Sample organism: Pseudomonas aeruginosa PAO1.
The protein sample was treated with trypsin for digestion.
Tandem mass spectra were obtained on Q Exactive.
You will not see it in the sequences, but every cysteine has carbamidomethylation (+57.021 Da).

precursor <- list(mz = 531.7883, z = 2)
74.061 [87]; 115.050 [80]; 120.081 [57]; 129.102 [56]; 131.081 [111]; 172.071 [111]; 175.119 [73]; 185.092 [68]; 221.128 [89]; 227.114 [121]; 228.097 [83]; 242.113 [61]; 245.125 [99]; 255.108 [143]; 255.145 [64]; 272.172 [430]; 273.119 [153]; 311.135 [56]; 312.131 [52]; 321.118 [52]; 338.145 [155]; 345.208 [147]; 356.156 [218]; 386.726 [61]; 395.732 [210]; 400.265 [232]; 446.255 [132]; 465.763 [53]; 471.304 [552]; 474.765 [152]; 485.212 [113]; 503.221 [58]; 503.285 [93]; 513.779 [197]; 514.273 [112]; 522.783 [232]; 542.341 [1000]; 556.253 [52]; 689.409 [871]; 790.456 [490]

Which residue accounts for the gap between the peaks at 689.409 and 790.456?
That is a gap of 101.047, so it matches threonine (T) (residue mass 101.048).

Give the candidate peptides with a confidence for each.
- GGGTTFAAKPR	very strong, 99%

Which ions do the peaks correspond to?
542.341  y5
689.409  y6
471.304  y4
790.456  y7
272.172  y2
522.783  prec-H2O++
400.265  y3
356.156  b5-H2O
395.732  y7++
273.119  b4
474.765  y9++
345.208  y6++
255.108  b4-H2O
446.255  y8++
172.071  b3
245.125  a4
74.061  Imm-T
115.050  b2
175.119  y1
255.145  y2-NH3
386.726  y7-H2O++
503.221  b6-H2O
120.081  Imm-F
465.763  y9-H2O++

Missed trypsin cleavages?
No, none.

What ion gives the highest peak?
Identity of m/z 542.341: y5 - the last 5 residues (AAKPR), charge 1+.